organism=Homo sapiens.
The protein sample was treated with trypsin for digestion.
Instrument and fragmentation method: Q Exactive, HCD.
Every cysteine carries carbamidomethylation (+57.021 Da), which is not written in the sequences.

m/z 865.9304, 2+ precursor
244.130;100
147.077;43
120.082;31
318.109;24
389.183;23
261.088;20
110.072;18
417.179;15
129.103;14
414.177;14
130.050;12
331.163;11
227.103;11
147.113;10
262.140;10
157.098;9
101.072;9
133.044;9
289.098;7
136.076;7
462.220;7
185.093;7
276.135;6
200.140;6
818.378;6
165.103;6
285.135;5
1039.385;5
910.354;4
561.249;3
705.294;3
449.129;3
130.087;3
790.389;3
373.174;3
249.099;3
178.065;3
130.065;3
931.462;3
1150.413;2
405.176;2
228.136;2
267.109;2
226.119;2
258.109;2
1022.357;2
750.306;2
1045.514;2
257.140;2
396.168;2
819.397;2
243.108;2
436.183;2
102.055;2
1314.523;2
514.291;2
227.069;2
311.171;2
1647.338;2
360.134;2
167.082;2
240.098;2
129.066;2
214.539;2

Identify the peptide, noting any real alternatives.
- FEHFSGLLNNQLSPQ (99%)

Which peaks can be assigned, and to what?
  101.072 Imm-Q
  102.055 Imm-E
  110.072 Imm-H
  120.082 Imm-F
  129.066 y1-H2O
  130.050 y1-NH3
  147.077 y1
  157.098 internal-SP-CO
  167.082 internal-SP-H2O
  185.093 internal-SP
  200.140 internal-LN-CO
  226.119 y2-H2O
  227.103 y2-NH3
  228.136 internal-LN
  243.108 internal-NQ
  244.130 y2
  249.099 internal-EH-H2O
  257.140 internal-HF-CO
  267.109 internal-EH
  285.135 internal-HF
  331.163 y3
  396.168 b3-H2O
  414.177 b3
  561.249 b4
  705.294 b6
  790.389 a7
  818.378 b7
  931.462 b8
  1045.514 b9

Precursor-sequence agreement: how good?
Compared with the calculated m/z (865.9285), the error amounts to +2.2 ppm.

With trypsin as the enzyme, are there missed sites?
Count: 0.

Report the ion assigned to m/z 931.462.
m/z 931.462 is assigned as b8, that is, the first 8 residues (FEHFSGLL), charge 1+.